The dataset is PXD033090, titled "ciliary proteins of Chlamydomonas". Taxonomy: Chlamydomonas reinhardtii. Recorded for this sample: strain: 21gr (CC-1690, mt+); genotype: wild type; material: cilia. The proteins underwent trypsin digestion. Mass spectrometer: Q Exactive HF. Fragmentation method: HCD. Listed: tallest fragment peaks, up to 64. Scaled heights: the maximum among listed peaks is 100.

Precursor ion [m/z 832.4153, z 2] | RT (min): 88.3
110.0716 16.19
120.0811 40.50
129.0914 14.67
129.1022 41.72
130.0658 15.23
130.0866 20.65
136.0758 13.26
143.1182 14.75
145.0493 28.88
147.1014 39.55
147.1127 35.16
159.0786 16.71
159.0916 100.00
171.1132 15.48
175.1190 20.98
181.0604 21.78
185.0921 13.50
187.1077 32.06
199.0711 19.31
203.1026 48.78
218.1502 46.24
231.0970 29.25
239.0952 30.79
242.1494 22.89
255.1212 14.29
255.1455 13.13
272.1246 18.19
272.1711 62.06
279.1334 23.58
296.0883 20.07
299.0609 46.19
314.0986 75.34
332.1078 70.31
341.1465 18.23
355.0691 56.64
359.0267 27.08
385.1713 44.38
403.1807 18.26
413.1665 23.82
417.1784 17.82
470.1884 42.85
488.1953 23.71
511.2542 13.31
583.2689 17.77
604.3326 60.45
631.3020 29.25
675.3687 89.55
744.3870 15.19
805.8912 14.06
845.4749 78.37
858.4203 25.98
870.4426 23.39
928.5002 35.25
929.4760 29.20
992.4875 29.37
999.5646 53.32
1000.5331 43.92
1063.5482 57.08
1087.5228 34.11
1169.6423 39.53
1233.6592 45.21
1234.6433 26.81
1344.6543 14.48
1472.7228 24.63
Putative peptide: ESDVGLAM(+15.99)GIAGTEVAK
Match probability: 0.99
Mods: oxidation on M8 | Precursor error: +1.6 ppm | Share of listed intensity explained: 37% | Bonds covered: 9 of 16 | Order not fixed by the main ion series: E1-D3, A7-M8, G9-I10, G12-V15
Annotation:
110.0716 16.19 = unassigned
120.0811 40.50 = unassigned
129.0914 14.67 = unassigned
129.1022 41.72 = y1-H2O
130.0658 15.23 = unassigned
130.0866 20.65 = y1-NH3
136.0758 13.26 = unassigned
143.1182 14.75 = unassigned
145.0493 28.88 = unassigned
147.1014 39.55 = unassigned
147.1127 35.16 = y1
159.0786 16.71 = unassigned
159.0916 100.00 = unassigned
171.1132 15.48 = unassigned
175.1190 20.98 = unassigned
181.0604 21.78 = unassigned
185.0921 13.50 = unassigned
187.1077 32.06 = unassigned
199.0711 19.31 = b2-H2O
203.1026 48.78 = unassigned
218.1502 46.24 = y2
231.0970 29.25 = unassigned
239.0952 30.79 = unassigned
242.1494 22.89 = int. GLA
255.1212 14.29 = unassigned
255.1455 13.13 = unassigned
272.1246 18.19 = int. DVG
272.1711 62.06 = unassigned
279.1334 23.58 = unassigned
296.0883 20.07 = unassigned
299.0609 46.19 = unassigned
314.0986 75.34 = b3-H2O
332.1078 70.31 = b3
341.1465 18.23 = unassigned
355.0691 56.64 = unassigned
359.0267 27.08 = unassigned
385.1713 44.38 = unassigned
403.1807 18.26 = unassigned
413.1665 23.82 = b4-H2O
417.1784 17.82 = unassigned
470.1884 42.85 = b5-H2O
488.1953 23.71 = b5
511.2542 13.31 = unassigned
583.2689 17.77 = b6-H2O
604.3326 60.45 = y6
631.3020 29.25 = unassigned
675.3687 89.55 = y7
744.3870 15.19 = unassigned
805.8912 14.06 = unassigned
845.4749 78.37 = y9
858.4203 25.98 = unassigned
870.4426 23.39 = unassigned
928.5002 35.25 = unassigned
929.4760 29.20 = unassigned
992.4875 29.37 = unassigned
999.5646 53.32 = unassigned
1000.5331 43.92 = unassigned
1063.5482 57.08 = y11
1087.5228 34.11 = unassigned
1169.6423 39.53 = unassigned
1233.6592 45.21 = y13
1234.6433 26.81 = unassigned
1344.6543 14.48 = unassigned
1472.7228 24.63 = unassigned